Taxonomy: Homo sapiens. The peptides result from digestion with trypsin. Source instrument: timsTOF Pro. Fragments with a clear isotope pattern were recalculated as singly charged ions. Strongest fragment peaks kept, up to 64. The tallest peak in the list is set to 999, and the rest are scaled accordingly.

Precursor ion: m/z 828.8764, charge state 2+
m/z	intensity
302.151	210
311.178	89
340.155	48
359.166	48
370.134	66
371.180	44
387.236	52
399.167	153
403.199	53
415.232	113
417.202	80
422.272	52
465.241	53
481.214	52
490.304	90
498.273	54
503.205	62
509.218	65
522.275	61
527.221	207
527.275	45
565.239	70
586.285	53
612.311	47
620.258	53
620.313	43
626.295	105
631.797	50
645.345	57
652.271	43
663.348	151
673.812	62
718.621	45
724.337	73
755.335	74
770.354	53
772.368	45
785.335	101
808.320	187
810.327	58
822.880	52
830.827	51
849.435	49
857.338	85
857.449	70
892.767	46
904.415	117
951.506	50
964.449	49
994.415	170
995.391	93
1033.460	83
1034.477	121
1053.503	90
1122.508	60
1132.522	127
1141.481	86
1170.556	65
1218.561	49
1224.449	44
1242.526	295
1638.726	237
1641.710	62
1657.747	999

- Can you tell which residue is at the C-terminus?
  The residue is arginine (R).

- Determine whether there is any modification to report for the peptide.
  Modified: yes (carbamidomethylation on C10).

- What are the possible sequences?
  - PGFLTFWDQC(+57.02)TER: confident, 99%

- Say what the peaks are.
  302.151 b3 | 415.232 b4 | 498.273 b5-H2O | 565.239 y4 | 645.345 b6-H2O | 663.348 b6 | 808.320 y6 | 849.435 b7 | 964.449 b8 | 994.415 y7 | 1141.481 y8 | 1242.526 y9